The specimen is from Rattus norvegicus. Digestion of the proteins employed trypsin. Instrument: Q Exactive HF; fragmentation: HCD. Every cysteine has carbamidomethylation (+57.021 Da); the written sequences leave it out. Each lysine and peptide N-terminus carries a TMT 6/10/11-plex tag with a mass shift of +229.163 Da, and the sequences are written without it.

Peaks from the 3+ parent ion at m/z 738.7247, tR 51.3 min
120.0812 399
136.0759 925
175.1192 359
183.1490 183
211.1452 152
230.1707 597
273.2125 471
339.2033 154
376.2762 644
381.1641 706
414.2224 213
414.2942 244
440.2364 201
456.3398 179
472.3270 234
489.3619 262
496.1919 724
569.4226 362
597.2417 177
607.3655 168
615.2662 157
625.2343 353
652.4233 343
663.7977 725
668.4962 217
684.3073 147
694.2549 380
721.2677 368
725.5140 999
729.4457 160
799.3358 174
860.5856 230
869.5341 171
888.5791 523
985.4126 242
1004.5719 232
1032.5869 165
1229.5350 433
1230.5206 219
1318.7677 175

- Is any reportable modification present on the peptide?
  The answer is no.

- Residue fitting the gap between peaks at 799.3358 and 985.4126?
  Peak-to-peak difference 186.0768; matches tryptophan (W), residue mass 186.0793.

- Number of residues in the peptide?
  It has 16 residues.

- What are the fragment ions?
  y1 (175.1192); y3 (440.2364); y5 (684.3073); y6 (799.3358); y7 (985.4126); y9 (1229.5350); y9²⁺ (615.2662); y10²⁺ (663.7977); b2 (456.3398); b3 (569.4226); b4 (668.4962); b5 (725.5140); b6 (888.5791); a6 (860.5856); immonium F (120.0812); immonium Y (136.0759); intact tag (230.1707)

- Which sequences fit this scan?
  ILLVGYPPFWDEDQHR (almost certain, 99%)

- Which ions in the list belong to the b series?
  b2, b3, b4, b5 and b6.